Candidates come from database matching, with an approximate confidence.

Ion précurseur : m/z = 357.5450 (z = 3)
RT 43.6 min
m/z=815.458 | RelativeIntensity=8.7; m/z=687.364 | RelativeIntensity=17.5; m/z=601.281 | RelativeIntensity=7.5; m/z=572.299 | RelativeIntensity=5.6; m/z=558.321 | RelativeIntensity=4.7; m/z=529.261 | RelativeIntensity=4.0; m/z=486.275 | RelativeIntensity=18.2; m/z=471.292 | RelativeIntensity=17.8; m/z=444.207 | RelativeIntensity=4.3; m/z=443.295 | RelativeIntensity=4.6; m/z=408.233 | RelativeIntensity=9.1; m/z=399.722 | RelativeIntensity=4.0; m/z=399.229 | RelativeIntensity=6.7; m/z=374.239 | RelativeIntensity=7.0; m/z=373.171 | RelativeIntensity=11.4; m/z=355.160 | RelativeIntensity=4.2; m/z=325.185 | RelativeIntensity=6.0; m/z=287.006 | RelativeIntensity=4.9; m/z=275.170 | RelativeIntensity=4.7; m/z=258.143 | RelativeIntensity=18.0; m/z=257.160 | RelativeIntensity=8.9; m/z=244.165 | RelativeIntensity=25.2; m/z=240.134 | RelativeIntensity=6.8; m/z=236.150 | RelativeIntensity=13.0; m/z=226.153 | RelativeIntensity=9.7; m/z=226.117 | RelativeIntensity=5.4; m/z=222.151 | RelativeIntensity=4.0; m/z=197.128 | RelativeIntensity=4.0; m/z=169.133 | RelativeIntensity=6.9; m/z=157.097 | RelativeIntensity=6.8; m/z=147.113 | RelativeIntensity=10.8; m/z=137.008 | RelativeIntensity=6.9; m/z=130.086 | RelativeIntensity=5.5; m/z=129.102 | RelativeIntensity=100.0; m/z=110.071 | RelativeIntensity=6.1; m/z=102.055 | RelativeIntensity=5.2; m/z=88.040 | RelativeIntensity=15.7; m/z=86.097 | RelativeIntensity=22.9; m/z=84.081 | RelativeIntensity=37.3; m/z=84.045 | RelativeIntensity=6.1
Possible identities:
#1 VGVKEDAKPK (confident)
Modifications: none
Elemental formula: C47H83N13O15
Monoisotopic mass: 1069.6132 Da
Explained intensity: 72%
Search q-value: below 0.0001
Observed mass: 1069.613 Da
Residues the ladder does not order: A7-K8
Labelled peaks: 129.10 is a2 | 84.08 is immonium K-17 | 244.17 is y2 | 486.28 is y9^2+ | 258.14 is internal KE | 687.36 is y6 | 88.04 is immonium D | 373.17 is internal KED | 147.11 is y1 | 226.15 is y2-18 | 408.23 is y7^2+ | 815.46 is y7 | 157.10 is b2 | 240.13 is internal KE-18 | 399.23 is y7-18^2+ | 84.05 is immonium E-18 | 130.09 is y1-17 | 102.06 is immonium E | 558.32 is y5 | 443.30 is y4 | 444.21 is internal KEDA | 355.16 is internal KED-18 | 222.15 is y4^2+ | 399.72 is y7-17^2+

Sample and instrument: Species listed for the study: Macaca mulatta and Rattus norvegicus. Conditions of this sample: material: dorsolateral prefrontal cortex; time: 28.6 years of age; age group: aged; extract: heat-stable fraction, total lysate (unenriched). Digested with trypsin. Tandem mass spectra were obtained on Q Exactive.